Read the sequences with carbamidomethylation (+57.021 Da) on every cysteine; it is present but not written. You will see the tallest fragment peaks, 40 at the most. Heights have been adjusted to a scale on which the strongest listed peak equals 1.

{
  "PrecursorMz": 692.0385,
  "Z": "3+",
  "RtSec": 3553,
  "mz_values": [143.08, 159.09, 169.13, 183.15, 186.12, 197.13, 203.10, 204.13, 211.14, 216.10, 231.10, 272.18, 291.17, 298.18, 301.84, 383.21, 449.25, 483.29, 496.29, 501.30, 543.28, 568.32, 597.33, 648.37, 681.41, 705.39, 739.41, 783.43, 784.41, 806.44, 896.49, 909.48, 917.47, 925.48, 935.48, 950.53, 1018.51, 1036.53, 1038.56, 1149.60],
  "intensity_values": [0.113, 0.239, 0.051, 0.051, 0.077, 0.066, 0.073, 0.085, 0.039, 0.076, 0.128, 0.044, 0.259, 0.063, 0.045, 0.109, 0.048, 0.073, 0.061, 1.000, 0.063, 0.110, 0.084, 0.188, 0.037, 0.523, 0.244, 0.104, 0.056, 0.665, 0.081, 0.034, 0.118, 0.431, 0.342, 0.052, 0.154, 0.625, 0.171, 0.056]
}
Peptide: AASQGKPVWITETGFPLSGK
Probability: 0.99
Other candidates: nothing close
Mods: none; Monoisotopic mass: 2073.0895 Da; Share of listed intensity explained: 86%; Bond coverage: 11 of 19; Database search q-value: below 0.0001; From protein: Probable glucan endo-1,3-beta-glucosidase eglC (SMACR_00971, A0A8S8ZLF7); Position in protein: 233-252; Neutral mass: 2073.094 Da
Fragment assignments:
Imm-W	159.09
internal-PV-CO	169.13
internal-PL-CO	183.15
y2-H2O	186.12
internal-PV	197.13
internal-TE-CO	203.10
y2	204.13
internal-PL	211.14
internal-SQ	216.10
internal-TE	231.10
y3	291.17
internal-PLS	298.18
internal-PVW	383.21
y5-H2O	483.29
internal-PVWI	496.29
y5	501.30
b6	543.28
internal-PVWIT	597.33
y6	648.37
y7	705.39
b8	739.41
y8	806.44
y9-H2O	917.47
b9	925.48
y9	935.48
y10-H2O	1018.51
y10	1036.53

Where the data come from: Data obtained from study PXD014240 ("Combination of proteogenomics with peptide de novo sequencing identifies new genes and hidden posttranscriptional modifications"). The sample comes from Sordaria macrospora. Sample conditions: strain: R19027 (wild type); genotype: wild type; genome: PRJNA391581; material: mycelium; time: 7 days; medium: BMM liquid medium; method: trypsin digestion, pH 8. The protein sample was treated with trypsin for digestion.